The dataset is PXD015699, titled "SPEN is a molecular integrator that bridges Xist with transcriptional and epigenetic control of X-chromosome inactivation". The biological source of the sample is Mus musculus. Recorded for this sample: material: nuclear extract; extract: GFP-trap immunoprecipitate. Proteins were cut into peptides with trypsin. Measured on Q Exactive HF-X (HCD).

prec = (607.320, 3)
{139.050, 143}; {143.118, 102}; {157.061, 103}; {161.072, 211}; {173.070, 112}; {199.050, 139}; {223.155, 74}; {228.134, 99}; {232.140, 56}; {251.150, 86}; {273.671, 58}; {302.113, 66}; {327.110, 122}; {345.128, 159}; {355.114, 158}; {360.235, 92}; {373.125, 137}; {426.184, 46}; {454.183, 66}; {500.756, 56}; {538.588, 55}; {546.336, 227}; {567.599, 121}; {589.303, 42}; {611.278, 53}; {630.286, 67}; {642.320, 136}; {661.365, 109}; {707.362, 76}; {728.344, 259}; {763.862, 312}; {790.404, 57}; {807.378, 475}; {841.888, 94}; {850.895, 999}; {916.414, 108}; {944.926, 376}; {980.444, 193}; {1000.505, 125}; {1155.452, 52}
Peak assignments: 1000.505: y8 | 500.756: y8++ | 251.150: b2 | 707.362: b6 | 223.155: a2
Possible identities:
1) HLWVGNLPENVREEK, 60%
2) none of these, 40%